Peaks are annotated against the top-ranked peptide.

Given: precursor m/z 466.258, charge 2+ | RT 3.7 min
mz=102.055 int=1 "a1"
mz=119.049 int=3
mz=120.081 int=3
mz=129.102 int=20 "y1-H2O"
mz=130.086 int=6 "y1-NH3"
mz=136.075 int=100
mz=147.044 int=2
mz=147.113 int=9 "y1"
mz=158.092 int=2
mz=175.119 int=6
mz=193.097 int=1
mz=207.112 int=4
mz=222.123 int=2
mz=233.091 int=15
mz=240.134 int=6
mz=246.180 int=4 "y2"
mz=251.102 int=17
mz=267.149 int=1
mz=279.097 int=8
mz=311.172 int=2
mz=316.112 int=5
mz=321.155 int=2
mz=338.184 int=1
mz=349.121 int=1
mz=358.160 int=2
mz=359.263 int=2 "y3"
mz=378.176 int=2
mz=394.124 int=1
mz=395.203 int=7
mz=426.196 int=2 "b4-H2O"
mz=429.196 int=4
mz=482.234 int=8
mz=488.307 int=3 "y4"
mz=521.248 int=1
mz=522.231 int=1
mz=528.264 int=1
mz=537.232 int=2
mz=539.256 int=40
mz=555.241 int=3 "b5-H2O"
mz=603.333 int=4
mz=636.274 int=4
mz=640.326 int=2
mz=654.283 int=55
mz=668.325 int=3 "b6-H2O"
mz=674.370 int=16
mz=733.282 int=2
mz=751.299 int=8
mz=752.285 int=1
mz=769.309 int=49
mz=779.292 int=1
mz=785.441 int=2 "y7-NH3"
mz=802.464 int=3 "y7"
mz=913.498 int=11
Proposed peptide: EGKEEIVK
Confidence: weak, 60%
Other possibilities: EKGEEIVK - very weak, 30%
Two adjacent residues could be the other way round.
Observed mass: 930.501 Da

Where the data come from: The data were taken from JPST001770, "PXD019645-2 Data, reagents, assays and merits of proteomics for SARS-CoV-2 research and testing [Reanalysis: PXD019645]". The digestion used trypsin. Instrument: Orbitrap Fusion Lumos.